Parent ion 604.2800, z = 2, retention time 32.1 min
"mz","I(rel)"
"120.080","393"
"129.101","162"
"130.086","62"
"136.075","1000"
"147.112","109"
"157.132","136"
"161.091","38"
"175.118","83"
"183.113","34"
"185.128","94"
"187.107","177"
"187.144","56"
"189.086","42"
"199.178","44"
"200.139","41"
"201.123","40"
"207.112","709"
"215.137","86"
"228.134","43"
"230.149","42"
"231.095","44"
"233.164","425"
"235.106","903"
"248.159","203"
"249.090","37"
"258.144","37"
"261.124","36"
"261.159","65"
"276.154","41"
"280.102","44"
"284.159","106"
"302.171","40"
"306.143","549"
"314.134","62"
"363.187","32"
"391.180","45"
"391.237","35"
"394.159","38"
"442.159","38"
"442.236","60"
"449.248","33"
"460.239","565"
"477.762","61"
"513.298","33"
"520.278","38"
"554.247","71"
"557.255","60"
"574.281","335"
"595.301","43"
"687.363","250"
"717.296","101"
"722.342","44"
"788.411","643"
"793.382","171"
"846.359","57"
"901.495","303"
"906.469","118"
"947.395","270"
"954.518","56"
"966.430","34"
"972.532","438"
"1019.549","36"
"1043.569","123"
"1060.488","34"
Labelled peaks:
y1: 147.11
y2: 276.15
y3: 391.18
y4: 554.25
y7: 947.40
y8: 1060.49
b2: 261.16
y1-H2O: 129.10
y1-NH3: 130.09
y2-H2O: 258.14
a2: 233.16
int TEY: 394.16
int YYD: 442.16
Imm-F: 120.08
Imm-Y: 136.08
Rank 1: FITEYYDEK (99%)
Modified residues: none; Monoisotopic mass: 1206.5445 Da; Mass error: +0.8 ppm; Bonds covered: 6 of 8; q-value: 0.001; Source protein: ANK_REP_REGION domain-containing protein (CELE_W05H9.4, Q86MI9); Precursor neutral mass: 1206.545 Da

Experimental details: The specimen is from Caenorhabditis elegans. Experimental condition: material: embryos; treatment: heat stress (26 °C); extract: GFP-Trap immunoprecipitation. The digest was prepared with trypsin. Measured on Orbitrap Exploris 480 (HCD).